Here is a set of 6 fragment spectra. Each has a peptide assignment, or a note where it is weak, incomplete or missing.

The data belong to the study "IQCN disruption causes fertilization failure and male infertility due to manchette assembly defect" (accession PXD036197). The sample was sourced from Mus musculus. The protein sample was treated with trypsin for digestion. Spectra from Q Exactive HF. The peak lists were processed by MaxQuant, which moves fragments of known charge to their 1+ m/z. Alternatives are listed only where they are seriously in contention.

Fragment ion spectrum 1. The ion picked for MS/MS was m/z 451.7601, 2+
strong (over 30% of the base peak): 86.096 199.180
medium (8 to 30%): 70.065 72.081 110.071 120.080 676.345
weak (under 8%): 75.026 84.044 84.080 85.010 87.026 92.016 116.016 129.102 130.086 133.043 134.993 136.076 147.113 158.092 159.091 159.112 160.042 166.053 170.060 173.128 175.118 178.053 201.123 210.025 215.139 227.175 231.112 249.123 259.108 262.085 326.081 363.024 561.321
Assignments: no assignments
Best hit: no reliable match
Measured neutral mass: 901.506 Da

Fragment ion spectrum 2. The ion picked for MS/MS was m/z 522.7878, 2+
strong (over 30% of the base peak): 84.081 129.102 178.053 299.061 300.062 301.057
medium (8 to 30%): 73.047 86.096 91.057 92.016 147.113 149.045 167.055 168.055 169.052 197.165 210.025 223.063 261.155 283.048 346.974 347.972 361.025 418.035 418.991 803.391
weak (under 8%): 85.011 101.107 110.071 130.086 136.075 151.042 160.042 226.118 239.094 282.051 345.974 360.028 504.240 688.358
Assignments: 147.113 y1, 261.155 y2, 504.240 y4, 688.358 y6, 803.391 y7, 129.102 y1-H2O, 130.086 y1-NH3, 101.107 a1, 84.081 immonium K-NH3, 86.096 immonium L/I
Best hit: KIDALNENK 90%
Calculated monoisotopic mass: 1043.5611 Da
Source protein: Beta-lactoglobulin (LGB, P02754)
Organism: Bos taurus
Measured neutral mass: 1043.561 Da

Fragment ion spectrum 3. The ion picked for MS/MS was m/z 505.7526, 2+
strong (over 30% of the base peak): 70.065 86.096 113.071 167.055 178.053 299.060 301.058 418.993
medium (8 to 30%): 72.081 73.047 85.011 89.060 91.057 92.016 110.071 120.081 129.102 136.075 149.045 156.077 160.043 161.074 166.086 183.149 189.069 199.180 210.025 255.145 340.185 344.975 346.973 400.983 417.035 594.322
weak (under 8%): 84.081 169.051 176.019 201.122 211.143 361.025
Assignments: 156.077 y1, 255.145 y2, 594.322 y5, 189.069 b2, 161.074 a2, 340.185 PLE internal, 70.065 immonium P, 72.081 immonium V, 86.096 immonium L/I, 110.071 immonium H
Best hit: GMLDPLEVH 60%
Measured neutral mass: 1009.491 Da

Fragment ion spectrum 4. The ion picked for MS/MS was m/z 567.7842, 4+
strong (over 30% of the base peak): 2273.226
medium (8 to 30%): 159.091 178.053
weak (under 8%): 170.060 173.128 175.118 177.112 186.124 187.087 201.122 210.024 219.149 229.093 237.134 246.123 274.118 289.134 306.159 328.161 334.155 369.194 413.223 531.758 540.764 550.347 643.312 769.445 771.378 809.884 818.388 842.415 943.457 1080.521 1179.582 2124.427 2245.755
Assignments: 175.118 y1, 413.223 y3, 643.312 y5, 771.378 y6, 842.415 y7, 943.457 y8, 1080.521 y9, 540.764 y9++, 1179.582 y10, 818.388 y14++, 201.122 b2, 531.758 y9-H2O++, 809.884 y14-NH3++, 369.194 b3-H2O, 173.128 a2, 328.161 VNN internal, 159.091 immonium W
Best hit: ISWFVNNVEVHTAQTQ[Deamidated]THR 90%
Calculated monoisotopic mass: 2267.1083 Da
Measured neutral mass: 2267.108 Da

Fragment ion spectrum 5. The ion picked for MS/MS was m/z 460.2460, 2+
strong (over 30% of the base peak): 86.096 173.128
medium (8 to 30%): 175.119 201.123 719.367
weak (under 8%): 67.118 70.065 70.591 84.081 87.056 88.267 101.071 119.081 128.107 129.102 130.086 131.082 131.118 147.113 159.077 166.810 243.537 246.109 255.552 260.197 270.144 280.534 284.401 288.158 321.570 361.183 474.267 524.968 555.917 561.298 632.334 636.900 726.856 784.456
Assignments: 175.119 y1, 361.183 y3, 474.267 y4, 561.298 y5, 632.334 y6, 719.367 y7, 201.123 b2, 288.158 b3, 270.144 b3-H2O, 173.128 a2, 131.082 SA-CO internal, 159.077 SA internal, 246.109 SAS internal, 86.096 immonium L/I
Best hit: SLSASLGER 99%
Calculated monoisotopic mass: 918.4771 Da
Measured neutral mass: 918.477 Da

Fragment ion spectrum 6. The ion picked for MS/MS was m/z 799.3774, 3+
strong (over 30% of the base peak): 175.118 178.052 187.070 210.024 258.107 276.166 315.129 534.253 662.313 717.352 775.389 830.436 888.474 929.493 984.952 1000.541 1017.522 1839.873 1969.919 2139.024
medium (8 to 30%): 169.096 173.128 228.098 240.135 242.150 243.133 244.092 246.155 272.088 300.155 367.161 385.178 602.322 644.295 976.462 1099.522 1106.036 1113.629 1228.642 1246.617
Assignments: 175.118 y1, 276.166 y2, 534.253 y4, 662.313 y5, 775.389 y6, 888.474 y7, 1017.522 y8, 1246.617 y10, 1839.873 y15, 984.952 y16++, 2139.024 y18, 187.070 b2, 258.107 b3, 315.129 b4, 644.295 b7, 976.462 y16-NH3++, 242.150 QL internal, 243.133 LE internal, 300.155 GLE internal
Best hit: DAAGLESQLQDTQELLQEETR with a sodium ion in place of a proton (+21.982 Da); the site is not settled 90%
Source protein: Myosin-10 (Myh10, Q61879)
Organism: Mus musculus
Measured neutral mass: 2395.110 Da